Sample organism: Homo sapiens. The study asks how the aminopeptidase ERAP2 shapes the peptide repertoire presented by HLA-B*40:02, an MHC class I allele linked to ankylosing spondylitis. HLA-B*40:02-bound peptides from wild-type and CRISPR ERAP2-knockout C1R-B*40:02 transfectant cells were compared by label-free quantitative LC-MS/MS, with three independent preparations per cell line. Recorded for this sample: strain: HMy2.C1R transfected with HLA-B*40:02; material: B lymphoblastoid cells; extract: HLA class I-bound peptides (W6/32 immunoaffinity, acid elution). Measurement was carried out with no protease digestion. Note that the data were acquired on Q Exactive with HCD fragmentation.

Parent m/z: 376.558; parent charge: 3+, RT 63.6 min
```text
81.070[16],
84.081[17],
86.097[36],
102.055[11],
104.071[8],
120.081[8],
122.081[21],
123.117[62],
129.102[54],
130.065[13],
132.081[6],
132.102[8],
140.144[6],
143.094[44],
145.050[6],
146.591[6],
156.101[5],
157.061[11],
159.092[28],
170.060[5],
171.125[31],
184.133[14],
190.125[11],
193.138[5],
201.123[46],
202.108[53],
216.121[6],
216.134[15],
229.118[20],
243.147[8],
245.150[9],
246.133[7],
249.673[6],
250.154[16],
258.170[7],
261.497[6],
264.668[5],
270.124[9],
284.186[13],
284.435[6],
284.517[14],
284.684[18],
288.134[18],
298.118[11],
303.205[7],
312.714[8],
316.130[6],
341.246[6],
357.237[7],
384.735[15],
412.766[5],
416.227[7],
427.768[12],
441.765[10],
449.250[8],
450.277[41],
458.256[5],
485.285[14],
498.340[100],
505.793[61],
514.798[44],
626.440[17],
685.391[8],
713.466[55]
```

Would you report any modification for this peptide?
No modification to report.

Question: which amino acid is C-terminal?
L/I, leucine or isoleucine.

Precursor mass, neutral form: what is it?
Take the m/z, subtract 1.00728, multiply what remains by 3, and you get 1126.652 Da.

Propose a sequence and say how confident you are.
VEWSKPRLL
Assignment confidence: 99%

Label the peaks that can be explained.
84.081  imm. K-NH3
86.097  imm. L/I
102.055  imm. E
132.102  y1
159.092  imm. W
201.123  a2
216.134  internal-SK
229.118  b2
249.673  y4++
288.134  internal-EW-CO
298.118  internal-EW-H2O
316.130  internal-EW
357.237  y6++
441.765  y7-NH3++
450.277  y7++
498.340  y4
505.793  y8-H2O++
514.798  y8++
626.440  y5
713.466  y6

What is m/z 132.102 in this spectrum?
The signal at m/z 132.102 is annotated y1: the last residue (L), charge 1+.

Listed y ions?
y1, y4, y5, y6, y7 and y8.

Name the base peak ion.
The identity of the m/z 498.340 peak is y4: the last 4 residues (PRLL), charge 1+.

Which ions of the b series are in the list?
b2.